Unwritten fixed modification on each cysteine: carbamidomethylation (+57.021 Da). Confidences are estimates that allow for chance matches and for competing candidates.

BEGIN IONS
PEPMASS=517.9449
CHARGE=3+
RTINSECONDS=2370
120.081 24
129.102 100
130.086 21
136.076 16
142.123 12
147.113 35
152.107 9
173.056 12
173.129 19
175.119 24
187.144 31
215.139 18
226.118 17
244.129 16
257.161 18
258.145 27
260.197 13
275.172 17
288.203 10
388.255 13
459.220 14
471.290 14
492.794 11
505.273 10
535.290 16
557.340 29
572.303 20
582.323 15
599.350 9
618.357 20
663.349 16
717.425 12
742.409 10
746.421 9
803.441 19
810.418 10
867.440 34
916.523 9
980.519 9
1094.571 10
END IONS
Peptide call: LTDKNLGFQM[+15.9949]LQK, 99%
Modifications: oxidation on M10
Error: +0.1 ppm
Share of listed intensity explained: 69%
Protein match: SURP and G-patch domain-containing protein 2 (SUGP2, Q8IX01)
Position in protein: 1009-1021
Neutral mass: 1550.813 Da
Peaks accounted for:
147.113 y1
275.172 y2
388.255 y3
535.290 y4
663.349 y5
810.418 y6
867.440 y7
980.519 y8
1094.571 y9
215.139 b2
572.303 b5
742.409 b7
129.102 y1-H2O
130.086 y1-NH3
257.161 y2-H2O
258.145 y2-NH3
471.290 y4-CH4SO
599.350 y5-CH4SO
746.421 y6-CH4SO
803.441 y7-CH4SO
916.523 y8-CH4SO
187.144 a2
244.129 DK internal
459.220 TDKN internal
120.081 F immonium

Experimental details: Biological source: Homo sapiens. The sample: clinical group: histologically normal; time: fetal; material: ovary; extract: basic reversed-phase peptide fractionation; method: basic reversed-phase fractionation, LTQ Orbitrap Elite; fraction: 16. For digestion, trypsin was used. The spectra were recorded with HCD fragmentation.